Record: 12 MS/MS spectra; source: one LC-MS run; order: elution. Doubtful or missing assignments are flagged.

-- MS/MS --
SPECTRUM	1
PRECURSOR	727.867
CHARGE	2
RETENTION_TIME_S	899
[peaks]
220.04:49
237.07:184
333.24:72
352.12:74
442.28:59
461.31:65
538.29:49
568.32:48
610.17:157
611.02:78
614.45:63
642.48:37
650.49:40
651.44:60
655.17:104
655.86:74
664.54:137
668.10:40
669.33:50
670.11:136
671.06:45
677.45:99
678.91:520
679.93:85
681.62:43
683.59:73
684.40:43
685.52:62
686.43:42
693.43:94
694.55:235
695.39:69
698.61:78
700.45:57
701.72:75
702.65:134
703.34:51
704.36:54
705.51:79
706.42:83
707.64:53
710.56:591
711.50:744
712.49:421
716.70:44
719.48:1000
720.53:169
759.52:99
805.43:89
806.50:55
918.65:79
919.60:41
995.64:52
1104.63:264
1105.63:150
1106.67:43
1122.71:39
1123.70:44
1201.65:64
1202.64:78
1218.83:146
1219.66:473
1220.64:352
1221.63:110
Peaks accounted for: y4 (461.31); y6 (704.36); y7 (805.43); y8 (918.65); y10 (1104.63); y11 (1218.83); y11²⁺ (610.17); b2 (237.07); b6 (650.49); b10 (1122.71); b12²⁺ (655.17); y11-NH3 (1201.65); y7+i (806.50); y8+i (919.60)
Peptide matches:
#1 VHNGEITNEKGEK | 99%
Modifications: none
From protein: Glucose-6-phosphate isomerase (pgi, A0A1M5WR47)

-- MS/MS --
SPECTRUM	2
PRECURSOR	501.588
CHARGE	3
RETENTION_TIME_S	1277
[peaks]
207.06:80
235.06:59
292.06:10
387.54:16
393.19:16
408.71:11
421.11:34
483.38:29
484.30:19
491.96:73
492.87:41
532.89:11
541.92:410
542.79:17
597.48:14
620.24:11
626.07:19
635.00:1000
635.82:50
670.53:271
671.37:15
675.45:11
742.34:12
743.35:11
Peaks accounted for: y9²⁺ (541.92); y11²⁺ (635.00); y12²⁺ (670.53); b2 (235.06); b4 (421.11); b9-H2O²⁺ (491.96); a2 (207.06)
Peptide matches:
#1 YAGEPPKQEQLDK | 99%
Modifications: none
From protein: ATP synthase subunit alpha (atpA, A0A1M6DXS7)

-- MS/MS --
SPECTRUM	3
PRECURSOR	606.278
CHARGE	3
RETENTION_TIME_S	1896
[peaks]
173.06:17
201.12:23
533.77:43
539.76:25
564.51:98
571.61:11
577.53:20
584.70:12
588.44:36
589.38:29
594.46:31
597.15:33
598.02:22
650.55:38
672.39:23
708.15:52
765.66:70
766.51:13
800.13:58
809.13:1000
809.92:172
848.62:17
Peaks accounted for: y10²⁺ (564.51); y12²⁺ (650.55); y13²⁺ (708.15); y14²⁺ (765.66); y15²⁺ (809.13); y15³⁺ (539.76); b2 (201.12); b7-H2O (672.39)
Peptide matches:
#1 SLSDDGDIHASDTVQEK | 90%
Modifications: none
From protein: AAA+ ATPase domain-containing protein (SAMN02745229_00942, A0A1M5W822)

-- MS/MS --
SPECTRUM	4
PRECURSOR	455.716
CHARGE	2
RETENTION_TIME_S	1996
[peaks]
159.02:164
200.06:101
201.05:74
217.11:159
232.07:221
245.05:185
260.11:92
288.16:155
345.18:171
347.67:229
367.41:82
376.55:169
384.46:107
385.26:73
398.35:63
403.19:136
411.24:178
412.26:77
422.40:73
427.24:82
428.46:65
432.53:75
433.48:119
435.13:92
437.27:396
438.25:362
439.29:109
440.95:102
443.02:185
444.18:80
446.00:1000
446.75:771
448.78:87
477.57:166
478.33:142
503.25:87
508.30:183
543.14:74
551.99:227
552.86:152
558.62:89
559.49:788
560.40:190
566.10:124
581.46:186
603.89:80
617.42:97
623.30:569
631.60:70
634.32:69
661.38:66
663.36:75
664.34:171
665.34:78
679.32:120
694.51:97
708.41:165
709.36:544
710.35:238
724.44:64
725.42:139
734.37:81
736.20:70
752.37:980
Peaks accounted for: y2 (232.07); y3 (345.18); y4 (508.30); y5 (623.30); y6 (752.37); b2 (159.02); b3 (288.16); b4 (403.19); b5 (566.10); b6 (679.32); b7 (736.20); y6-H2O (734.37); b6-H2O (661.38); a3 (260.11); precursor-H2O²⁺ (446.75)
Peptide matches:
#1 SAEDYLGR | 99%
Modifications: none
From protein: site-specific DNA-methyltransferase (adenine-specific) (SAMN02745229_03904, A0A1M6FG13)

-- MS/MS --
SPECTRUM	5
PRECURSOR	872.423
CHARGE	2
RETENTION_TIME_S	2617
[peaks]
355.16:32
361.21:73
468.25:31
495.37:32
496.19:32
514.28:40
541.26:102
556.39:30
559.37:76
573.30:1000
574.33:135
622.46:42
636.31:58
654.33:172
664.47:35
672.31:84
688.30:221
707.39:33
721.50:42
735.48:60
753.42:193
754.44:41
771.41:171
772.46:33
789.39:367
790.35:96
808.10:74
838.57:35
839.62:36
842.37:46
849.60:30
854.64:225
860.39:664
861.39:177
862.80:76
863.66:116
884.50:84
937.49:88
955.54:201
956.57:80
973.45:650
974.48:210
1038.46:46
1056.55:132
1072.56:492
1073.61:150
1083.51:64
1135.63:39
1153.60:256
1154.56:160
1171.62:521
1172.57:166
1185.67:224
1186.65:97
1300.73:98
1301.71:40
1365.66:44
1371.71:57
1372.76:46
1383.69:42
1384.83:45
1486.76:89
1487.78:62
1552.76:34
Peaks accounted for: y3 (361.21); y5 (573.30); y6 (688.30); y7 (789.39); y8 (860.39); y9 (973.45); y10 (1072.56); y11 (1185.67); y12 (1300.73); y13 (1371.71); y14 (1486.76); y15²⁺ (808.10); b5 (559.37); b6 (672.31); b7 (771.41); b8 (884.50); b9 (955.54); b10 (1056.55); b11 (1171.62); b13 (1383.69); y5-NH3 (556.39); y8-H2O (842.37); b3-H2O (355.16); b5-H2O (541.26); b6-H2O (654.33); b7-H2O (753.42); b9-H2O (937.49); b11-H2O (1153.60); b13-H2O (1365.66); b15-NH3 (1552.76); precursor-H2O²⁺ (863.66); y5+i (574.33); b7+i (772.46); y7+i (790.35); y8+i (861.39); b9+i (956.57); y9+i (974.48); y10+i (1073.61); b11+i (1172.57); y11+i (1186.65); y12+i (1301.71); y13+i (1372.76); b13+i (1384.83); y14+i (1487.78)
Peptide matches:
#1 EKDADIVLATDPDADR | 99%
Modifications: none
From protein: Phosphoglucomutase (SAMN02745229_04039, A0A1M6G7G0)

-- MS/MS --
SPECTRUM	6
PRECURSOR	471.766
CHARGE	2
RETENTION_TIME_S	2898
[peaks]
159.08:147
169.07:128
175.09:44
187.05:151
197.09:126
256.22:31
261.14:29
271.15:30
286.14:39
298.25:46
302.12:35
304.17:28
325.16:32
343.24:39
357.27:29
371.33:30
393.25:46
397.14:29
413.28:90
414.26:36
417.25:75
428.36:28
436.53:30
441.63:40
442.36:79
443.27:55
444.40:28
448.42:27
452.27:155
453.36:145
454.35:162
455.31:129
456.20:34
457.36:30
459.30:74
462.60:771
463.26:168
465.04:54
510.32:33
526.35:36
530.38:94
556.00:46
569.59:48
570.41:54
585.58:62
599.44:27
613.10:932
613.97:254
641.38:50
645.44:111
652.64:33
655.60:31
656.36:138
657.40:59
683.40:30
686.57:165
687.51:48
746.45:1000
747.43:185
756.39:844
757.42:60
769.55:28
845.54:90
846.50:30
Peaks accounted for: y1 (175.09); y2 (304.17); y3 (417.25); y4 (530.38); y5 (645.44); y6 (746.45); y7 (845.54); b2 (197.09); b3 (298.25); b4 (413.28); b5 (526.35); a2 (169.07); precursor-H2O²⁺ (462.60); y6+i (747.43); y7+i (846.50)
Peptide matches:
#1 PVTDLLER | 99%
Modifications: none

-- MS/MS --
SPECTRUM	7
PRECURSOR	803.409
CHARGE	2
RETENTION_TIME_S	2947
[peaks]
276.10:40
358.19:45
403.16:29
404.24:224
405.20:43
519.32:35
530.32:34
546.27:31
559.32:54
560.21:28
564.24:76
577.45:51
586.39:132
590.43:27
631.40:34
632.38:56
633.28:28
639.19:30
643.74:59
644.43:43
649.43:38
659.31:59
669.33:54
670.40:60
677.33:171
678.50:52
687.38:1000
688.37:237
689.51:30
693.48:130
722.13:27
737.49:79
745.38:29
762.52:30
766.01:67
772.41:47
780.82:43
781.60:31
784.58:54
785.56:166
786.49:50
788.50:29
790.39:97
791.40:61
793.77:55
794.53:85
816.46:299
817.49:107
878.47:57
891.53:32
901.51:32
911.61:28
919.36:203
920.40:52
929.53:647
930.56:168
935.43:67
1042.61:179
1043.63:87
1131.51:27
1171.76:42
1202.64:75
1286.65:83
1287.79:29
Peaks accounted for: y3 (404.24); y4 (519.32); y5 (590.43); y6 (687.38); y7 (816.46); y8 (929.53); y9 (1042.61); y10 (1171.76); y10²⁺ (586.39); y11 (1286.65); y12²⁺ (693.48); b5 (564.24); b6 (677.33); b7 (790.39); b8 (919.36); b11 (1202.64); y6-H2O (669.33); y6-NH3 (670.40); b5-H2O (546.27); b6-H2O (659.31); b7-H2O (772.41); b8-H2O (901.51); precursor-H2O²⁺ (794.53); y3+i (405.20); b6+i (678.50); y6+i (688.37); b7+i (791.40); y7+i (817.49); b8+i (920.40); y8+i (930.56); y9+i (1043.63); y11+i (1287.79)
Peptide matches:
#1 GYVDEIIEPADTRK | 99%
Modifications: none
From protein: Acetyl-CoA carboxylase, carboxyltransferase component (SAMN02745229_02303, A0A1M5ZIK5)

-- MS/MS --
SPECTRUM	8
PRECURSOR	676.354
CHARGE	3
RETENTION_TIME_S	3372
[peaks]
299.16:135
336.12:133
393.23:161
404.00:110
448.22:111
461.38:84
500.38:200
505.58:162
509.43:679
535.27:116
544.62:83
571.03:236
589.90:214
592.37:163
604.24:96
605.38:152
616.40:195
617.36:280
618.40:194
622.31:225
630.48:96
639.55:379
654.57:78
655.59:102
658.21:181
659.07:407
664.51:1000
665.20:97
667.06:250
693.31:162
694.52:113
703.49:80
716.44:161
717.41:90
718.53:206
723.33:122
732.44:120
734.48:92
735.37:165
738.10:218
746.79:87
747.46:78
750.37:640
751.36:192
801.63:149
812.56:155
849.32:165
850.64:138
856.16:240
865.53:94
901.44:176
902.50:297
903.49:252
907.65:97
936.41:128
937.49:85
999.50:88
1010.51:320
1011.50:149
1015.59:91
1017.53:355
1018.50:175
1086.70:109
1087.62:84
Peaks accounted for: y4 (535.27); y5 (592.37); y6 (693.31); y7 (750.37); y8 (849.32); y10 (1017.53); y14²⁺ (703.49); b3 (299.16); b6 (622.31); b7 (723.33); b10 (1010.51); b12²⁺ (589.90); b13²⁺ (639.55); b15²⁺ (718.53); b17²⁺ (812.56); b6-NH3 (605.38); b14-H2O²⁺ (659.07); y10²⁺ or b5 (509.43); y7+i (751.36); b10+i (1011.50); y10+i (1018.50)
Peptide matches:
#1 QAVPLLTTDAPAVGTGMEQK | 99%
Modifications: none
From protein: DNA-directed RNA polymerase subunit beta (rpoB, A0A1M5ZRY5)

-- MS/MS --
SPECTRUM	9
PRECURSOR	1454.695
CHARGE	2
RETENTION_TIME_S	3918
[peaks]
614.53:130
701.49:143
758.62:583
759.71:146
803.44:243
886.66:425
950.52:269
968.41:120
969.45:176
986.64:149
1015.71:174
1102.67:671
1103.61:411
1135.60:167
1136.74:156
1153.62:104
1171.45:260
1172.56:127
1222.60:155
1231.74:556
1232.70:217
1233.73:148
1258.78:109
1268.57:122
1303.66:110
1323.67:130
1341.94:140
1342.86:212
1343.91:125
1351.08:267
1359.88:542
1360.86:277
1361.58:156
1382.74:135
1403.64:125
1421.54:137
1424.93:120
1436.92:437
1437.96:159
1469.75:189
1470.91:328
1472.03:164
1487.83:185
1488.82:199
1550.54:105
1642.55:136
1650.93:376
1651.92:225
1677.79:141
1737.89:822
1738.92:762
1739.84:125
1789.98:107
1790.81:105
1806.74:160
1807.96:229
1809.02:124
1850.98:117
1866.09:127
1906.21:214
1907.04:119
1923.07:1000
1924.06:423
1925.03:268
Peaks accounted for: y6 (614.53); y7 (701.49); y8 (758.62); y10 (886.66); y11 (1015.71); y12 (1102.67); y13 (1231.74); y14 (1359.88); y15 (1487.83); y16 (1650.93); y17 (1737.89); y18 (1866.09); y19 (1923.07); b9 (986.64); b15 (1677.79); b16 (1806.74); b11-H2O (1153.62); b13-H2O (1403.64); b12 or y24-H2O²⁺ (1258.78); y8+i (759.71); y12+i (1103.61); y13+i (1232.70); y14+i (1360.86); y15+i (1488.82); y16+i (1651.92); y17+i (1738.92); y19+i (1924.06)
Peptide matches:
#1 ATTTTTDFFGQSYQQESEGAGSGIIIAK | 90%
Modifications: none
From protein: Serine protease Do (SAMN02745229_03004, A0A1M6AQZ5)

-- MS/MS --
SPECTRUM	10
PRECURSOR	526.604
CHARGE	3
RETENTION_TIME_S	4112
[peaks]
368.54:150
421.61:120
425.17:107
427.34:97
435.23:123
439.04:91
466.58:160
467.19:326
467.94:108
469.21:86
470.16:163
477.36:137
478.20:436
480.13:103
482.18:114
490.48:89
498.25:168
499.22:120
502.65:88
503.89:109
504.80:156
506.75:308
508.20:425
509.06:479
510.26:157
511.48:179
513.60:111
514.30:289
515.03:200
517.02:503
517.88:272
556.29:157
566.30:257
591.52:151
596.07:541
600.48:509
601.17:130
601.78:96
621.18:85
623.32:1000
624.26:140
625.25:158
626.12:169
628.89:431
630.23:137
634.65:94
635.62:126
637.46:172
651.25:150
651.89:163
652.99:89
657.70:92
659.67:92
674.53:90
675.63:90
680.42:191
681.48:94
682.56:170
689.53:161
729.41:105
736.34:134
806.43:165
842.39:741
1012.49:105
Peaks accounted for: y3 (467.19); y4 (566.30); y5 (623.32); y6 (736.34); y7²⁺ (425.17); b7 (729.41); b8 (842.39); b8²⁺ (421.61); b9²⁺ (478.20); b10 (1012.49); b10²⁺ (506.75); b11²⁺ (556.29); b12-H2O²⁺ (628.89); y5+i (624.26)
Peptide matches:
#1 NPAM(+15.99)LDALIGVYER | 90%
Modifications: oxidation on M4
From protein: Glucose-6-phosphate isomerase (pgi, A0A1M5WR47)

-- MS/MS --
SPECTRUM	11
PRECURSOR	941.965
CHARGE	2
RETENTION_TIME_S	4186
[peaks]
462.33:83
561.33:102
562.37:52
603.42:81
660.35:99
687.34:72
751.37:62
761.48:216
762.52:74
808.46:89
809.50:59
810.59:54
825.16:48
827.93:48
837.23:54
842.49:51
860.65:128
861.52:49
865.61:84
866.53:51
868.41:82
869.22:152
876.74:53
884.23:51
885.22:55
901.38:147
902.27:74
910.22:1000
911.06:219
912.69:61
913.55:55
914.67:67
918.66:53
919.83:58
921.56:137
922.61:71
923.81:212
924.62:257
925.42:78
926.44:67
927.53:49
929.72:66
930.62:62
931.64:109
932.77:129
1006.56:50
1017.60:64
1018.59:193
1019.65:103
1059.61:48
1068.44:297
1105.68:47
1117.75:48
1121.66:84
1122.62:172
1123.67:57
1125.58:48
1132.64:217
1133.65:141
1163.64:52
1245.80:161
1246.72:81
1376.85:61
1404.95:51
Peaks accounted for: y4 (462.33); y5 (561.33); y6 (660.35); y7 (761.48); y8 (860.65); y9 (931.64); y10 (1018.59); y11 (1132.64); y12 (1245.80); y13 (1376.85); y16²⁺ (868.41); b6 (751.37); b7 (865.61); b10 (1122.62); y8-H2O (842.49); y9-NH3 (914.67); b9-NH3 (1006.56); b10-NH3 (1105.68); y8+i (861.52); b7+i (866.53); y10+i (1019.65); b10+i (1123.67); y11+i (1133.65); y12+i (1246.72)
Peptide matches:
#1 FPDM(+15.99)MLNSAVTVVDVTK | 70%
#2 FPDMM(+15.99)LNSAVTVVDVTK | 25%
From protein: Cobalamin synthesis protein cobW C-terminal domain-containing protein (SAMN02745229_00430, A0A1M5SXG7)

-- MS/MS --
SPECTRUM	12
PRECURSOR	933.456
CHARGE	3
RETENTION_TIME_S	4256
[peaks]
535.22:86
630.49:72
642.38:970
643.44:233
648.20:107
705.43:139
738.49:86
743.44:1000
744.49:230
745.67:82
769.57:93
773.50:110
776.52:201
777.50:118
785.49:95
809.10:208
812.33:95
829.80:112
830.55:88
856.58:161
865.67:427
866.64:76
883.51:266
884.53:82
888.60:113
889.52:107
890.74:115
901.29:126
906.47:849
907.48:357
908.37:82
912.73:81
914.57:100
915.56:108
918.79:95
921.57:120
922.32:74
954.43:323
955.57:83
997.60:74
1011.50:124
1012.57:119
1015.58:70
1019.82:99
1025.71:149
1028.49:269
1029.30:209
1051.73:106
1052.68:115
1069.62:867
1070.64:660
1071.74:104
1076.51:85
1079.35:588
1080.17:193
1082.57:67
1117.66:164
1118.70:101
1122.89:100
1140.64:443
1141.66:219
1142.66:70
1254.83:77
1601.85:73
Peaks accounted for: y5 (642.38); y6 (743.44); y7 (906.47); y8 (1069.62); y9 (1140.64); y18²⁺ (1076.51); b6 (535.22); b7 (648.20); b8 (776.52); b11 (1117.66); b15²⁺ (773.50); b17²⁺ (865.67); b19²⁺ (1028.49); b20²⁺ (1079.35); y7-H2O (888.60); y5+i (643.44); y6+i (744.49); b8+i (777.50); y7+i (907.48); y8+i (1070.64); b11+i (1118.70); y9+i (1141.66)
Peptide matches:
#1 ASSSSDIKPPM(+15.99)ADELLAYYTPEQLR | 90%
Modifications: oxidation on M11
From protein: Methionyl-tRNA synthetase (SAMN02745229_03017, A0A1M6AS48)

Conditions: Sample conditions: medium: YCFA medium. The digestion used trypsin. Tandem mass spectra were obtained by CID. Expect fragment mass errors of up to 0.5 m/z.